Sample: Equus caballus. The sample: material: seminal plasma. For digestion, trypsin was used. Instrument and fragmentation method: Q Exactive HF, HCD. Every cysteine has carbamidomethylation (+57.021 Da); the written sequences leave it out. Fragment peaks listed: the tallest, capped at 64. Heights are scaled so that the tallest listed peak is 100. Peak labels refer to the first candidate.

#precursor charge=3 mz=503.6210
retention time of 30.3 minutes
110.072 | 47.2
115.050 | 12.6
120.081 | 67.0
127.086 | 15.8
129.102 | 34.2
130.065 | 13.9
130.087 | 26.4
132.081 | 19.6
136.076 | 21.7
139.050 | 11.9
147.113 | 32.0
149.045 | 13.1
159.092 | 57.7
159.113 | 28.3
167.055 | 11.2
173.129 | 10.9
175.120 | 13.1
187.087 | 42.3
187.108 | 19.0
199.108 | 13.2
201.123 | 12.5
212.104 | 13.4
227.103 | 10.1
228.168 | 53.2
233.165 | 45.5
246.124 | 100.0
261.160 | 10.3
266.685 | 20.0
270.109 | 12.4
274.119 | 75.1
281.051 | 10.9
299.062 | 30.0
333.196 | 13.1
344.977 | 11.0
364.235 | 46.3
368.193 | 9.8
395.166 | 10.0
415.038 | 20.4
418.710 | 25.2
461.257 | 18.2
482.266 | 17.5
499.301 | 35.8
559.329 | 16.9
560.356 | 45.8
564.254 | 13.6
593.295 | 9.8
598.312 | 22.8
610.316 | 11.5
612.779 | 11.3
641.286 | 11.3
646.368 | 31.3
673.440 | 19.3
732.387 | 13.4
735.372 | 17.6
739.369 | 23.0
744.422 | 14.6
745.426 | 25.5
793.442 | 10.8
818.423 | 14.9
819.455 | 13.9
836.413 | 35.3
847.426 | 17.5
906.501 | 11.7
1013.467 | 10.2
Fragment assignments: Imm-F 120.081, Imm-H 110.072, b3 364.235, b5 560.356, y7 836.413, y1-H2O 129.102, y1 147.113, y1-NH3 130.087, y7 2+ 418.710, y6 739.369, b6 673.440, y4 482.266, y5 610.316, y5-NH3 593.295
Best candidate: LLHPVIPEQSTFK
Confidence in the match: high
Other possibilities: none close
Molecular formula: C71H113N17O19
Precursor mass error: +0.9 ppm
Bond coverage: 7 of 12
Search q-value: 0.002
Taxon: Equus caballus